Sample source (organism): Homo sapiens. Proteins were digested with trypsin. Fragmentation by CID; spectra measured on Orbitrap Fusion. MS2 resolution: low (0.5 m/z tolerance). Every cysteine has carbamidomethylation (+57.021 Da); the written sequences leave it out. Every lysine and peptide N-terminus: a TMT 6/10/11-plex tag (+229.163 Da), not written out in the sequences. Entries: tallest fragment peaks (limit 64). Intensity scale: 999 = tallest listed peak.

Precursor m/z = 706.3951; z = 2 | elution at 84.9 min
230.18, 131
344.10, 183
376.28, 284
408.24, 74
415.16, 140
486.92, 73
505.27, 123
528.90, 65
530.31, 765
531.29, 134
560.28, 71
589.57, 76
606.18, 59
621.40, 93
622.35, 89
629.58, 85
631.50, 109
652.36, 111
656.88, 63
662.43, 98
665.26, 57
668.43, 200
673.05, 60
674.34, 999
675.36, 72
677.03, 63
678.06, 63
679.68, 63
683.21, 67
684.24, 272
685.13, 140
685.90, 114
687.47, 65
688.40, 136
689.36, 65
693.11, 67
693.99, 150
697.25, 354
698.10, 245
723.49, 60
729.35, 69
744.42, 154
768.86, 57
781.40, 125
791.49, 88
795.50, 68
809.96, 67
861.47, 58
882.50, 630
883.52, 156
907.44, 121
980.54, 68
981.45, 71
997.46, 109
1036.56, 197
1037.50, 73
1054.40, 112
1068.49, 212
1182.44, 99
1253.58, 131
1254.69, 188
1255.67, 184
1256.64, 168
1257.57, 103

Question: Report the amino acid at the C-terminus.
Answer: It is lysine (K).

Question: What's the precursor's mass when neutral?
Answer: Computed: 1410.776 Da. Method: (m/z − 1.00728) × 2.

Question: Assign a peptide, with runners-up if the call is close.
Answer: NADTLYEK (0.99)

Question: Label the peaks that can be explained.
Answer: 344.10 b1; 376.28 y1; 415.16 b2; 505.27 y2; 530.31 b3; 531.29 b3 13C; 631.50 b4; 668.43 y3; 697.25 parent-H2O^2; 744.42 b5; 781.40 y4; 882.50 y5; 883.52 y5 13C; 907.44 b6; 980.54 y6-NH3; 997.46 y6; 1036.56 b7; 1037.50 b7 13C; 1068.49 y7